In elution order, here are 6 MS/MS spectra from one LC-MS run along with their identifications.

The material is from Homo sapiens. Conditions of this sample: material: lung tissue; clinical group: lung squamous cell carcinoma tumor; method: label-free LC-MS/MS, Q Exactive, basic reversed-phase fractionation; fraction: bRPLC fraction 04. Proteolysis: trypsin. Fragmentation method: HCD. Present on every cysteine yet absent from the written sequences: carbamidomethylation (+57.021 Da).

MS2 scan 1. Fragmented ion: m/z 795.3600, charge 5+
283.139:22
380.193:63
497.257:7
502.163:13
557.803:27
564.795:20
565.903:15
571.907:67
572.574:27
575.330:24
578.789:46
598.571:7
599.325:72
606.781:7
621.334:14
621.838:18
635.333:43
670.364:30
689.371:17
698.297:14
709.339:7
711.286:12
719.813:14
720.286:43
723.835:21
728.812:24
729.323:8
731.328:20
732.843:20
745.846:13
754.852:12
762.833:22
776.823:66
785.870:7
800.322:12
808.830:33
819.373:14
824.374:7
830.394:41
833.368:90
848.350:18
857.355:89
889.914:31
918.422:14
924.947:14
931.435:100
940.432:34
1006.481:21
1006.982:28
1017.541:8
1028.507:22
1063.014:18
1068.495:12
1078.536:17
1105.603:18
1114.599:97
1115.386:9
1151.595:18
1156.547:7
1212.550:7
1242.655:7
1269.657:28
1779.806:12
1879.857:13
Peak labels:
m/z 599.325: y6+
m/z 670.364: y7+
m/z 830.394: y8+
m/z 931.435: y9+
m/z 1068.495: y10+
m/z 1212.550: y12+
m/z 606.781: y12++
m/z 728.812: y14++
m/z 808.830: y15++
m/z 857.355: y16++
m/z 571.907: y16+++
m/z 698.297: y20+++
m/z 720.286: b12++
m/z 776.823: b13++
m/z 833.368: b14++
m/z 889.914: b15++
m/z 1879.857: b16+
m/z 940.432: b16++
m/z 719.813: y14-H2O++
m/z 800.322: y15-NH3++
m/z 848.350: y16-H2O++
m/z 711.286: b12-H2O++
m/z 824.374: b14-H2O++
m/z 283.139: int PAN
m/z 380.193: int PPAN
m/z 502.163: int PCED
Peptide call: SGYEFADDRHTCILITPPANPCEDGSHTCAPAGQAR at M+1 (85%)
Calculated monoisotopic mass: 3970.7421 Da | Protein's organism: Homo sapiens

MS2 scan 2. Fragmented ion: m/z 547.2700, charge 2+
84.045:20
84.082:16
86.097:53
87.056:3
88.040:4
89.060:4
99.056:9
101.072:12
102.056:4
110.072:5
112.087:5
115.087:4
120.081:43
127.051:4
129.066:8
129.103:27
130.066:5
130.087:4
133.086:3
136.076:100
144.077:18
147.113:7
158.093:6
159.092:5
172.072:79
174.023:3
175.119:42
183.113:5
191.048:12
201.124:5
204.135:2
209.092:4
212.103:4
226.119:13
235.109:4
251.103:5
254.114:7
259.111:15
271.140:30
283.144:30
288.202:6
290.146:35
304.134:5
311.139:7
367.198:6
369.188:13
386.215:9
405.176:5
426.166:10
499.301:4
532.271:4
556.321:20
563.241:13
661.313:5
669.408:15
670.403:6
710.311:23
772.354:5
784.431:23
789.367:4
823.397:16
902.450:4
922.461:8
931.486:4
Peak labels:
m/z 175.119: y1+
m/z 290.146: y2+
m/z 405.176: y3+
m/z 563.241: y5+
m/z 710.311: y6+
m/z 823.397: y7+
m/z 922.461: y8+
m/z 172.072: b1+
m/z 271.140: b2+
m/z 158.093: y1-NH3+
m/z 254.114: b2-NH3+
m/z 367.198: b3-NH3+
m/z 144.077: a1+
m/z 235.109: int FS
m/z 84.045: imm Q-NH3
m/z 86.097: imm L/I
m/z 88.040: imm D
m/z 101.072: imm Q
m/z 112.087: imm R-NH3
m/z 120.081: imm F
Peptide call: [Carbamyl]-QVLFSADDR (99%)
Calculated monoisotopic mass: 1092.5200 Da | Protein's organism: Homo sapiens

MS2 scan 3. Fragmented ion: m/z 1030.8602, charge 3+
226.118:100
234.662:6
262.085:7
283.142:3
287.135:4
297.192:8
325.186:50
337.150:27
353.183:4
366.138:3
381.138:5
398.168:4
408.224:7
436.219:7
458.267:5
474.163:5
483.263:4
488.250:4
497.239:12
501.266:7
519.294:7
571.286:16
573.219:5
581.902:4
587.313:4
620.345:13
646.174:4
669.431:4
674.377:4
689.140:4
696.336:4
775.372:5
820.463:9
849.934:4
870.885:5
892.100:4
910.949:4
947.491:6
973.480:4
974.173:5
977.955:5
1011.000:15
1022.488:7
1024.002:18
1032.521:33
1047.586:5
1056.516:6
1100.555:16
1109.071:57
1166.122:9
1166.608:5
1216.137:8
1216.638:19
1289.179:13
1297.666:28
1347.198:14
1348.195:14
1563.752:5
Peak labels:
m/z 519.294: y4+
m/z 620.345: y5+
m/z 820.463: y7+
m/z 1047.586: y9+
m/z 1109.071: y19++
m/z 1216.137: y21++
m/z 1297.666: y22++
m/z 1347.198: y23++
m/z 398.168: b3+
m/z 497.239: b4+
m/z 1022.488: b17++
m/z 1100.555: y19-NH3++
m/z 381.138: b3-NH3+
m/z 325.186: int PQV
m/z 488.250: int PQVY
m/z 1216.638: y21++ isotope
Peptide call: [Carbamyl]-EPQVYTLPPSREEMTKNQVSLTCLVK (90%)
Calculated monoisotopic mass: 3089.5526 Da

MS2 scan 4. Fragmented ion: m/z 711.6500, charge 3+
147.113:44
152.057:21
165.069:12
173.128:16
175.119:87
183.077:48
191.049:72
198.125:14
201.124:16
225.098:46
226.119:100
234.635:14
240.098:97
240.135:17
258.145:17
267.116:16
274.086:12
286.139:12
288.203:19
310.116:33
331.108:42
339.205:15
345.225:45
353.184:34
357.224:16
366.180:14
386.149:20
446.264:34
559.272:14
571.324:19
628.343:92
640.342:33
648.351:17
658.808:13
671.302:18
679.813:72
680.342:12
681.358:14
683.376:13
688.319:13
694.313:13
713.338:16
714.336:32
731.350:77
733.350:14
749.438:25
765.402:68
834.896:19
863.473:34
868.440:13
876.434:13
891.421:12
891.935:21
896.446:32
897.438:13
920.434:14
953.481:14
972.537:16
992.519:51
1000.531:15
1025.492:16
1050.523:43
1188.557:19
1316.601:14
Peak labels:
m/z 175.119: y1+
m/z 288.203: y2+
m/z 345.225: y3+
m/z 571.324: y5+
m/z 628.343: y6+
m/z 765.402: y7+
m/z 896.446: y8+
m/z 1025.492: y9+
m/z 1188.557: y10+
m/z 1316.601: y11+
m/z 658.808: y11++
m/z 891.935: y15++
m/z 191.049: b1+
m/z 834.896: y14-NH3++
m/z 339.205: int PQL
m/z 386.149: int CPQ
Peptide call: [Carbamyl]-M[Oxidation]CPQLQQYEMHGPEGLR (99%)
Calculated monoisotopic mass: 2131.9238 Da | Protein's organism: Homo sapiens

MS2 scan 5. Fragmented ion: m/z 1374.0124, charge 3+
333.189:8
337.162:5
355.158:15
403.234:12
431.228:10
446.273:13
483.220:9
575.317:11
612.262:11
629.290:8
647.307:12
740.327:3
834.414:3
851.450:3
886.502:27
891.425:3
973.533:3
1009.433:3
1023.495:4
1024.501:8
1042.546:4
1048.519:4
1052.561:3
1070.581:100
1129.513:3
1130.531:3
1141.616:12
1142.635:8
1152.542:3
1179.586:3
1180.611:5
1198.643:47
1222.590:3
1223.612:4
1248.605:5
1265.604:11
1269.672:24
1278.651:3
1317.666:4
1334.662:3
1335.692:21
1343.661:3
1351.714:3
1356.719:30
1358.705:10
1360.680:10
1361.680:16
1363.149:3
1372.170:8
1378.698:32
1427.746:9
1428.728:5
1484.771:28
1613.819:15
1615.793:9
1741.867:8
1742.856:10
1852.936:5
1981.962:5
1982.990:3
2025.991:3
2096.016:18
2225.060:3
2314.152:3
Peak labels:
m/z 333.189: y3+
m/z 446.273: y4+
m/z 575.317: y5+
m/z 886.502: y8+
m/z 973.533: y9+
m/z 1070.581: y10+
m/z 1141.616: y11+
m/z 1198.643: y12+
m/z 1269.672: y13+
m/z 1356.719: y14+
m/z 1427.746: y15+
m/z 1484.771: y16+
m/z 1613.819: y17+
m/z 1741.867: y18+
m/z 2096.016: y21+
m/z 1048.519: y21++
m/z 2225.060: y22+
m/z 337.162: b3+
m/z 851.450: b8+
m/z 1023.495: b10+
m/z 1152.542: b11+
m/z 1265.604: b12+
m/z 1378.698: b13+
m/z 1052.561: y10-H2O+
m/z 1180.611: y12-H2O+
m/z 1852.936: y19-NH3+
m/z 1981.962: y20-NH3+
m/z 1363.149: y27-NH3++
m/z 834.414: b8-NH3+
m/z 891.425: b9-NH3+
m/z 1248.605: b12-NH3+
m/z 1360.680: b13-H2O+
m/z 1361.680: b13-NH3+
m/z 431.228: int PLGY
m/z 483.220: int PEQQ
m/z 612.262: int PEQQE
m/z 647.307: int PLGYSE
m/z 1742.856: y18+ isotope
Peptide call: [Carbamyl]-GVHKEGSLGDELLPLGYSEPEQQEGASAGAPSPTLELASR (98%)
Calculated monoisotopic mass: 4119.0033 Da | Protein's organism: Homo sapiens

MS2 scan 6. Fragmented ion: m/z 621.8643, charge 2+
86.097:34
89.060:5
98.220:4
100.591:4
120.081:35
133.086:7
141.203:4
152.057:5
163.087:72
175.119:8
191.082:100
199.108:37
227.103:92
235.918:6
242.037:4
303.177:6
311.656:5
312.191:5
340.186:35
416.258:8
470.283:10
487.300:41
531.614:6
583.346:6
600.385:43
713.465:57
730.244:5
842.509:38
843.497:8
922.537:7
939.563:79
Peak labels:
m/z 175.119: y1+
m/z 303.177: y2+
m/z 416.258: y3+
m/z 487.300: y4+
m/z 600.385: y5+
m/z 713.465: y6+
m/z 842.509: y7+
m/z 939.563: y8+
m/z 470.283: y8++
m/z 191.082: b1+
m/z 922.537: b8-H2O+
m/z 163.087: a1+
m/z 199.108: int PE-CO
m/z 227.103: int PE
m/z 340.186: int LPE
m/z 86.097: imm L/I
m/z 120.081: imm F
Peptide call: [Carbamyl]-FLPEILALQR (99%)
Calculated monoisotopic mass: 1241.7132 Da | Protein's organism: Homo sapiens